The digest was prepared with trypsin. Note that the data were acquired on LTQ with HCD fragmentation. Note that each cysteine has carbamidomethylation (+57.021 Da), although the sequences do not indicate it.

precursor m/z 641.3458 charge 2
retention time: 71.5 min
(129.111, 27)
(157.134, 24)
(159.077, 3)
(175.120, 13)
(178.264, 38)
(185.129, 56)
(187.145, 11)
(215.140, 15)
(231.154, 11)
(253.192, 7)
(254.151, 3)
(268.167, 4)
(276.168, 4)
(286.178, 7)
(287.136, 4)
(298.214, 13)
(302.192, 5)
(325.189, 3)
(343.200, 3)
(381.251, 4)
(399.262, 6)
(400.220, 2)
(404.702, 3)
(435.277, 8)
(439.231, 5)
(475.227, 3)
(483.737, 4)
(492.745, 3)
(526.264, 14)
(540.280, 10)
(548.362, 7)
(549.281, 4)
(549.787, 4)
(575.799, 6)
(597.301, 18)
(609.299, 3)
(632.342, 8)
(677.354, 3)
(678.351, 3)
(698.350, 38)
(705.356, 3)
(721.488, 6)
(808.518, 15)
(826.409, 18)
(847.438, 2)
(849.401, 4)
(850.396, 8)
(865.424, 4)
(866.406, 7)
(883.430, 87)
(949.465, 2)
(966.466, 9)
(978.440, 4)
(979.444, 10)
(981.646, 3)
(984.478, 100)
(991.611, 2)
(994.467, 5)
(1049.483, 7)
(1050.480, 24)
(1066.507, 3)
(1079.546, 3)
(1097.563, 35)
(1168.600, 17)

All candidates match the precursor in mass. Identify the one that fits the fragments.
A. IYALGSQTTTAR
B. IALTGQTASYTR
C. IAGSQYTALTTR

Selected: B, IALTGQTASYTR. Matched b and y fragment ions: 3 for A, 16 for B and 6 for C.

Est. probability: 0.99
Identified fragments:
  157.134 a(2)+
  159.077 internal TG
  175.120 y(1)+
  185.129 b(2)+
  187.145 internal LT-CO
  215.140 internal LT
  268.167 internal ALT-H2O
  276.168 y(2)+
  286.178 internal ALT
  287.136 internal TGQ
  298.214 b(3)+
  343.200 internal ALTG
  381.251 b(4)-H2O+
  399.262 b(4)+
  400.220 internal LTGQ
  404.702 y(7)-H2O++
  439.231 y(3)+
  483.737 y(9)-H2O++
  492.745 y(9)++
  526.264 y(4)+
  540.280 y(10)-H2O++
  549.281 y(10)++
  549.787 y(10)++ isotope
  575.799 y(11)-H2O++
  597.301 y(5)+
  632.342 parent-H2O++
  698.350 y(6)+
  826.409 y(7)+
  865.424 y(8)-H2O+
  866.406 y(8)-NH3+
  883.430 y(8)+
  966.466 y(9)-H2O+
  984.478 y(9)+
  1079.546 y(10)-H2O+
  1097.563 y(10)+
  1168.600 y(11)+